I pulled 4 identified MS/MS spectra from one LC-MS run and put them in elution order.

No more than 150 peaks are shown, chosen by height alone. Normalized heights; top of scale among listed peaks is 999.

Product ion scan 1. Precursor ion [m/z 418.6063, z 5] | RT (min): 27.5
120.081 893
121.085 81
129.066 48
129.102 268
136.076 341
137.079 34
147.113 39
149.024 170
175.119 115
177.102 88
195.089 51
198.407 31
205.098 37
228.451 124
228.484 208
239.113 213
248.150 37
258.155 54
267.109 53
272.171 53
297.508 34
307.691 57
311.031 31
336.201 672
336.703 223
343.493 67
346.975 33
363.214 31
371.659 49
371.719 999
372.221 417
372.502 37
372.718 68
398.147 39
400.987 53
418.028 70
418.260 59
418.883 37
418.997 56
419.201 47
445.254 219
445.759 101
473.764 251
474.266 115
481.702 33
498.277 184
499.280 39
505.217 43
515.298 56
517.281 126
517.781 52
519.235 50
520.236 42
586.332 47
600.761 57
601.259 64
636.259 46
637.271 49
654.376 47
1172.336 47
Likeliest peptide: THHEMKEYSGFAGVSRPR
Reliability: 0.99
Explained intensity: 77%
Cleavages seen: 12 of 17
Protein match: Bcl-2-associated transcription factor 1 (BCLAF1, Q9NYF8)
Peak annotations:
120.081  imm(F)
121.085  imm(F) 13C
129.066  internal AG
136.076  imm(Y)
137.079  imm(Y) 13C
175.119  y1
177.102  internal GF-28
205.098  internal GF
239.113  b2
248.150  y7^3
258.155  y4^2
267.109  internal HE
272.171  y2
307.691  y5^2
336.201  y6^2
336.703  y6^2 13C
363.214  y7-17^2
371.719  y7^2
372.221  y7^2 13C
398.147  internal HEM
445.254  y8^2
445.759  y8^2 13C
473.764  y9^2
474.266  y9^2 13C
498.277  y4-17
499.280  y4-17 13C
505.217  b4
515.298  y4
517.281  y10^2
517.781  y10^2 13C
600.761  b10^2
601.259  b10^2 13C
636.259  b5
654.376  y6-17

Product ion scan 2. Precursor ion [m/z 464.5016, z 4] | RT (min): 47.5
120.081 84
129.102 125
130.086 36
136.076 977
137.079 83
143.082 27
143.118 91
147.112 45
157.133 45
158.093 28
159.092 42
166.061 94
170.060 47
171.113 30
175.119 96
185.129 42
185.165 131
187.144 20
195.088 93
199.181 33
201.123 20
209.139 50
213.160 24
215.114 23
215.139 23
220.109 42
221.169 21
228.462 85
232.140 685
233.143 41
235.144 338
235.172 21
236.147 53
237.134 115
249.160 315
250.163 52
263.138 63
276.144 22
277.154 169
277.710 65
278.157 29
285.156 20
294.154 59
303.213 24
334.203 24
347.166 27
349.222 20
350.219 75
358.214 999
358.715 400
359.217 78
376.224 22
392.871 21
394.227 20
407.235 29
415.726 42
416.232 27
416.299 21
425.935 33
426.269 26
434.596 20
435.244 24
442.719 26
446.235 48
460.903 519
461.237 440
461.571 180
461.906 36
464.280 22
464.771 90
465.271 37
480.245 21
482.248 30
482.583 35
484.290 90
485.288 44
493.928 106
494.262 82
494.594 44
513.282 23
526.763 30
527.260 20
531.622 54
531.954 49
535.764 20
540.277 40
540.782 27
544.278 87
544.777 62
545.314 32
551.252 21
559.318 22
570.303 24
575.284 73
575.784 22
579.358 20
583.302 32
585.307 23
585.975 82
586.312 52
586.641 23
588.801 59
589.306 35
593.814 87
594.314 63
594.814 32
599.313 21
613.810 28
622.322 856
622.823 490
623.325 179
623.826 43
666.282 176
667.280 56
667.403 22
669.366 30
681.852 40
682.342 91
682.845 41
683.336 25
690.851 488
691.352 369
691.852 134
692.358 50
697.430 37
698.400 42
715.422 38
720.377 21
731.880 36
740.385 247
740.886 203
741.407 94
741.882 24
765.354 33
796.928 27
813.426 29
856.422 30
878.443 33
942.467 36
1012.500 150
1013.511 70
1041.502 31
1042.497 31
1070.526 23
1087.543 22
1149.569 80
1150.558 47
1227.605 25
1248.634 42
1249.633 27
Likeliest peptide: VYIVHGVQEDLRVDGR
Reliability: 0.99
Explained intensity: 78%
Cleavages seen: 14 of 15
Protein match: Exosome complex component RRP42 (EXOSC7, Q15024)
Peak annotations:
136.076  imm(Y)
137.079  imm(Y) 13C
158.093  y1-17
175.119  y1
185.165  internal IV-28
195.088  internal HG
209.139  internal VH-28
213.160  internal IV
215.114  y2-17
232.140  y2
233.143  y2 13C
235.144  a2
236.147  a2 13C
237.134  internal VH
249.160  internal YI-28
250.163  internal YI-28 13C
263.138  b2
277.154  internal YI
278.157  internal YI 13C
285.156  internal GVQ
294.154  internal VHG
347.166  y3
350.219  internal IVH
358.214  y6^2
358.715  y6^2 13C
359.217  y6^2 13C2
376.224  b3
415.726  y7^2
416.232  y7^2 13C
446.235  y4
460.903  y12^3
461.237  y12^3 13C
461.571  y12^3 13C2
461.906  y12^3 13C3
480.245  y8^2
484.290  internal DLRV
493.928  y13^3
494.262  y13^3 13C
494.594  y13^3 13C2
513.282  internal YIVH
531.622  y14^3
531.954  y14^3 13C
535.764  y9-17^2
544.278  y9^2
544.777  y9^2 13C
585.307  y5-17
585.975  y15^3
586.312  y15^3 13C
586.641  y15^3 13C2
593.814  y10^2
594.314  y10^2 13C
594.814  y10^2 13C2
613.810  y11-17^2
622.322  y11^2
622.823  y11^2 13C
623.325  y11^2 13C2
623.826  y11^2 13C3
669.366  b6
681.852  y12-18^2
682.342  y12-17^2
682.845  y12-17^2 13C
690.851  y12^2
691.352  y12^2 13C
691.852  y12^2 13C2
692.358  y12^2 13C3
698.400  y6-17
715.422  y6
731.880  y13-17^2
740.385  y13^2
740.886  y13^2 13C
796.928  y14^2
813.426  y7-17
942.467  y8-17
1070.526  y9-17
1087.543  y9

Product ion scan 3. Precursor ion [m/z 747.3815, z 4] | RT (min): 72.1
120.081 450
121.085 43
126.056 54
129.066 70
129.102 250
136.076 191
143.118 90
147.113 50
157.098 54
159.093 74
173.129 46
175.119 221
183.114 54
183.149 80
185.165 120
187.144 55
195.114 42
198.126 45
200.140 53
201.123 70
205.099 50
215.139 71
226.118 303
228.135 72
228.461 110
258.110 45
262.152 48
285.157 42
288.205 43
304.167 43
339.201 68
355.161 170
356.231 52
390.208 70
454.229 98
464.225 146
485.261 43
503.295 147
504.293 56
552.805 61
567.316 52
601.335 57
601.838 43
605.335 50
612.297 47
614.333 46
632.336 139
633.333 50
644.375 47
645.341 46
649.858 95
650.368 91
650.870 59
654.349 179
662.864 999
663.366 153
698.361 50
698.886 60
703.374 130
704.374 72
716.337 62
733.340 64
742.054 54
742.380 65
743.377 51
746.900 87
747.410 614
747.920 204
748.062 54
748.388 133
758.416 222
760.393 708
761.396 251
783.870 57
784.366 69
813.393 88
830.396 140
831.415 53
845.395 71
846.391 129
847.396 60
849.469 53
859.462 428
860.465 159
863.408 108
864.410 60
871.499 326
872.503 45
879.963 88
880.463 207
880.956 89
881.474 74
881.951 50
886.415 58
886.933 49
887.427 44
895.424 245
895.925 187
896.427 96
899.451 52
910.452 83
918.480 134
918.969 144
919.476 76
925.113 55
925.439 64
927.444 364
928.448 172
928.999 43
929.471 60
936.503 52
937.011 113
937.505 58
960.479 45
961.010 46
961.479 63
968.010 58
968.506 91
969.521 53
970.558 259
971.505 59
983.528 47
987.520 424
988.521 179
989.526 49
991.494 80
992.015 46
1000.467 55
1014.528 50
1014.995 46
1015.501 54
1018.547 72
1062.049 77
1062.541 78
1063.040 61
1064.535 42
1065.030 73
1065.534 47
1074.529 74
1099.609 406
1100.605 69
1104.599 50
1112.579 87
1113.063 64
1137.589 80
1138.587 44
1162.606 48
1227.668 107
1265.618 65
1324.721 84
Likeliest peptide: GVGGLMNSFPPPQGHAQNPLQVGAELQSR
Reliability: 0.90
Explained intensity: 33%
Cleavages seen: 13 of 28
Protein match: Myc-associated zinc finger protein (MAZ, P56270)
Peak annotations:
120.081  imm(F)
121.085  imm(F) 13C
129.102  a2
157.098  b2
175.119  y1
228.135  internal GGL
258.110  internal GAE
262.152  y2
285.157  internal QVG
339.201  internal PLQ
390.208  y3
485.261  y9-18^2
503.295  y4
614.333  y5-18
632.336  y5
703.374  y6
704.374  y6 13C
716.337  b8
760.393  y7
761.396  y7 13C
845.395  b9-18
846.391  b9-17
847.396  b9-17 13C
859.462  y8
860.465  y8 13C
863.408  b9
864.410  b9 13C
886.415  b18-18^2
895.424  b18^2
895.925  b18^2 13C
896.427  b18^2 13C2
987.520  y9
988.521  y9 13C
989.526  y9 13C2
991.494  b20-18^2
1064.535  b21^2
1065.030  b21^2 13C
1065.534  b21^2 13C2

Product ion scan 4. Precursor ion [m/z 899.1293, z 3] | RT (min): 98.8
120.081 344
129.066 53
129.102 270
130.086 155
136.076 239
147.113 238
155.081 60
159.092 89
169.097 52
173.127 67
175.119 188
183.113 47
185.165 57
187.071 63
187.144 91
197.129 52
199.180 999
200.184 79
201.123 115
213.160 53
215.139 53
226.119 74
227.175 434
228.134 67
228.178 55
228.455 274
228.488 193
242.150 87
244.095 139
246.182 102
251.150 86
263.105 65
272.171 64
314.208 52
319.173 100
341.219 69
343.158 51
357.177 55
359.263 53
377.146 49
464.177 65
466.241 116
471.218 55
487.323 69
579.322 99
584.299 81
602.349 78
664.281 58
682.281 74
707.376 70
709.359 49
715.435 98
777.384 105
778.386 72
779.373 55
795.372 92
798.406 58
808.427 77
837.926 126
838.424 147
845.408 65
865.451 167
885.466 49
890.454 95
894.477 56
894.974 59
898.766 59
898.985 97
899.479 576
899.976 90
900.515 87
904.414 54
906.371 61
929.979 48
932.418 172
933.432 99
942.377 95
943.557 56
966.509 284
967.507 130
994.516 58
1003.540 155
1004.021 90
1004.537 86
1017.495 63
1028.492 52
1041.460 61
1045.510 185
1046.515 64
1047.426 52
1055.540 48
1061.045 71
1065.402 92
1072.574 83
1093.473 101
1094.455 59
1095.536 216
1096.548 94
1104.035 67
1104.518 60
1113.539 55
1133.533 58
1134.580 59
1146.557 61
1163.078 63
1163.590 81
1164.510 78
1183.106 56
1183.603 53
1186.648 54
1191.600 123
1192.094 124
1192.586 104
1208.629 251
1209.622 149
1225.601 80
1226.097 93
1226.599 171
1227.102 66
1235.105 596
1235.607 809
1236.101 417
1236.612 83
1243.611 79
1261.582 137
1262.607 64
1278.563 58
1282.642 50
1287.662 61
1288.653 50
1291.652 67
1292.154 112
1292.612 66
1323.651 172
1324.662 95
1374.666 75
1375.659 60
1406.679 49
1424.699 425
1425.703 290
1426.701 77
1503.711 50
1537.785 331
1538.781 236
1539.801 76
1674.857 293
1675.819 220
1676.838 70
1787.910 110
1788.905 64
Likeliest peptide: ILSGGFDFALHLTDLETGTQLFSGR
Reliability: 0.99
Explained intensity: 57%
Cleavages seen: 23 of 24
Protein match: WD repeat-containing protein 25 (WDR25, Q64LD2)
Peak annotations:
120.081  imm(F)
173.127  internal LS-28
175.119  y1
183.113  internal LS-18
187.144  internal LT-28
197.129  internal LT-18
199.180  a2
200.184  a2 13C
201.123  internal LS
215.139  internal LT
227.175  b2
228.178  b2 13C
242.150  internal QL
251.150  internal LH
263.105  internal FD
314.208  b3
319.173  y3
377.146  internal GGFD
466.241  y4
579.322  y5
707.376  y6
808.427  y7
837.926  y15^2
838.424  y15^2 13C
865.451  y8
885.466  y16-18^2
890.454  b9-18
894.477  y16^2
894.974  y16^2 13C
929.979  y17^2
966.509  y9
967.507  y9 13C
994.516  y18-18^2
1003.540  y18^2
1061.045  y19^2
1095.536  y10
1096.548  y10 13C
1134.580  y20^2
1163.078  y21^2
1163.590  y21^2 13C
1191.600  y22^2
1192.094  y22^2 13C
1192.586  y22^2 13C2
1208.629  y11
1209.622  y11 13C
1226.599  y23-17^2
1227.102  y23-17^2 13C
1235.105  y23^2
1235.607  y23^2 13C
1236.101  y23^2 13C2
1236.612  y23^2 13C3
1282.642  y24-18^2
1291.652  y24^2
1292.154  y24^2 13C
1323.651  y12
1324.662  y12 13C
1406.679  y13-18
1424.699  y13
1425.703  y13 13C
1426.701  y13 13C2
1537.785  y14
1538.781  y14 13C
1674.857  y15
1787.910  y16
1788.905  y16 13C

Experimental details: In terms of species, the sample is from Homo sapiens. Experimental condition: strain: HEK-293T; material: nuclear extract; extract: mNeonGreen-Trap immunoprecipitation. Proteins were proteolysed with trypsin. Spectra were recorded on Orbitrap Exploris 480 using HCD fragmentation.